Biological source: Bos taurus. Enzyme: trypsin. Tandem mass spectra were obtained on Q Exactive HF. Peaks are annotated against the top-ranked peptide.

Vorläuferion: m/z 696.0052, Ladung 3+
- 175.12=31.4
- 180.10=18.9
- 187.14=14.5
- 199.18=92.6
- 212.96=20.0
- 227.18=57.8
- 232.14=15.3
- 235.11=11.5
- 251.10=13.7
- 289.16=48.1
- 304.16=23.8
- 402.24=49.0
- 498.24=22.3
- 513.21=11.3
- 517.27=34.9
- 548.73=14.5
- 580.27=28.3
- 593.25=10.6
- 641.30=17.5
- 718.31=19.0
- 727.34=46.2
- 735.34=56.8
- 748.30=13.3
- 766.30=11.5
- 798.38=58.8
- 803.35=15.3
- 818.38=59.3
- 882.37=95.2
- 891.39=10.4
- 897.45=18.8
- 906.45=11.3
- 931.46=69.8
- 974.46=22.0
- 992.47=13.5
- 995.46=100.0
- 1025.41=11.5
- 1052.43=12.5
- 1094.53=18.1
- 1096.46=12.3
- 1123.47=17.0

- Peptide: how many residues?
  Residue count: 19.

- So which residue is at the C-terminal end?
  Arginine, written R.

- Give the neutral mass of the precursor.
  Taking the proton mass 1.00728 off the m/z and then multiplying by 3 gives 2084.994 Da.

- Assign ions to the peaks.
  y1 +R 175.12, y2 +G 232.14, y3 +G 289.16, y4 +I 402.24, y5 +D 517.27, y6 +W[Dioxidation] 735.34, y7 +M[Oxidation] 882.37, y8 +I 995.46, y8²⁺ 498.24, y9 +V 1094.53, b2 +LL 227.18, b10 992.47, y6-NH3 718.31, y7-CH4SO 818.38, y8-CH4SO 931.46, b10-H2O 974.46, a2 199.18, internal FS 235.11

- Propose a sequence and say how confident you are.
  LLFSGASDNSVIM[Oxidation]W[Dioxidation]DIGGR (prob. 90%)

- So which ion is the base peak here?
  Assignment for m/z 995.46: y8, i.e. the last 8 residues (IMWDIGGR), charge 1+.

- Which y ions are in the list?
  y1, y2, y3, y4, y5, y6, y7, y8 and y9.

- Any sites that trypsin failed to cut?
  No missed sites.